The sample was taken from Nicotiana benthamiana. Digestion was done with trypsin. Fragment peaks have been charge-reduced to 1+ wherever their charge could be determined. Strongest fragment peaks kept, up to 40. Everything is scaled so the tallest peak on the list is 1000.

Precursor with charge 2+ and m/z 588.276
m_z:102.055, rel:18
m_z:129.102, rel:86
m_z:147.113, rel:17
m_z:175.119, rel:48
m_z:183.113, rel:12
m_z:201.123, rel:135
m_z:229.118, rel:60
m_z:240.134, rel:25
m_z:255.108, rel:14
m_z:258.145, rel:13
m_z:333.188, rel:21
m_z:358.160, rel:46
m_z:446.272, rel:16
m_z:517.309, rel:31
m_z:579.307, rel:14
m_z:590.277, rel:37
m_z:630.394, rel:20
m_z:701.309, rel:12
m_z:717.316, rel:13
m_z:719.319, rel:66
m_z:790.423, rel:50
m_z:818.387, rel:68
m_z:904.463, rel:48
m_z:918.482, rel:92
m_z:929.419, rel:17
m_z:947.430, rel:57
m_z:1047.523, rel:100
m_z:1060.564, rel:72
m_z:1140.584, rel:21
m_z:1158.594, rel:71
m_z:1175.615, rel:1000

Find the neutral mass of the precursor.
With 1.00728 as the proton mass, (m/z − 1.00728) × 2 = 1174.537 Da.

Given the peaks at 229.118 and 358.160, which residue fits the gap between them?
Gap of 129.042 observed, consistent with residue mass 129.043 for glutamate (E).

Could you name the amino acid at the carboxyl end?
K, that is, lysine.

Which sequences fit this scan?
{"DLEVEGQEEK": "very strong"}

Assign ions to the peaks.
102.055 E immonium, 129.102 y1-H2O, 147.113 y1, 201.123 a2, 229.118 b2, 258.145 y2-H2O, 358.160 b3, 590.277 y5, 701.309 y6-H2O, 719.319 y6, 818.387 y7, 929.419 y8-H2O, 947.430 y8